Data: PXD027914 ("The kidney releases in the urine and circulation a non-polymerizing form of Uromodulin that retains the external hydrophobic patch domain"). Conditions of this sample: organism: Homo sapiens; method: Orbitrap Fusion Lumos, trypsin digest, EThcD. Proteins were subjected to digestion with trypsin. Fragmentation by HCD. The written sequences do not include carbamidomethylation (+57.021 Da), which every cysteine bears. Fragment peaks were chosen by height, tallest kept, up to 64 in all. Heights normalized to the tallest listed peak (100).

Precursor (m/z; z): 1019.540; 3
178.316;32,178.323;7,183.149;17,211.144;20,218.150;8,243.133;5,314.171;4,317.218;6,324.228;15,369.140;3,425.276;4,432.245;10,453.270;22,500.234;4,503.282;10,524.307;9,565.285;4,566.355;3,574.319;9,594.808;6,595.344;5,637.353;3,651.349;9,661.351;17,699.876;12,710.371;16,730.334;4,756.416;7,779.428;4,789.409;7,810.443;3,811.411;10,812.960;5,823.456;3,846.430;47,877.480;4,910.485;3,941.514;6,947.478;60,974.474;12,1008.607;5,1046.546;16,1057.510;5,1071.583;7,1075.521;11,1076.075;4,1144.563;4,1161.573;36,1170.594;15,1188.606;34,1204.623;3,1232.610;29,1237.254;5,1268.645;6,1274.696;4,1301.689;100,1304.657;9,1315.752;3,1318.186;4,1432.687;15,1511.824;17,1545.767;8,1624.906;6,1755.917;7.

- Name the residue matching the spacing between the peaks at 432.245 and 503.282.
  It works out to 71.037, which fits alanine (A) (residue mass 71.037).

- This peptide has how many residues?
  Its length is 30 residues.

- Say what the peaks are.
  218.15,y2
317.22,y3
432.25,y4
503.28,y5
574.32,y6
661.35,y7
789.41,y8
846.43,y9
947.48,y10
1046.55,y11
1161.57,y12
1232.61,y13
1432.69,y15
1545.77,y16
1755.92,y18
811.41,b8
974.47,b9
1075.52,b10
1188.61,b11
594.81,b11^2+
1301.69,b12
651.35,b12^2+
699.88,b13^2+
1511.82,b14
756.42,b14^2+
1624.91,b15
812.96,b15^2+
877.48,b16^2+
1057.51,b10-18
1170.59,b11-18
1304.66,b26-17^2+
183.15,internal-LP-28
211.14,internal-LP
243.13,internal-IE
314.17,internal-IEA
324.23,internal-LLP
425.28,internal-TLLP
453.27,internal-PIIE
524.31,internal-PIIEA
595.34,internal-PIIEAA

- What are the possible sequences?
  MVAGTTHLYTLLPIIEAADVTGQSAADVAK (prob. 99%)

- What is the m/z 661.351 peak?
  The signal at m/z 661.351 corresponds to y7, namely the last 7 residues (SAADVAK), charge 1+.

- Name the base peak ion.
  Ion: b12. m/z: 1301.689. Corresponds to the first 12 residues (MVAGTTHLYTLL), charge 1+.

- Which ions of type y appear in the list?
  y2, y3, y4, y5, y6, y7, y8, y9, y10, y11, y12, y13, y15, y16 and y18.

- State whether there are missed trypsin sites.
  No missed cleavages.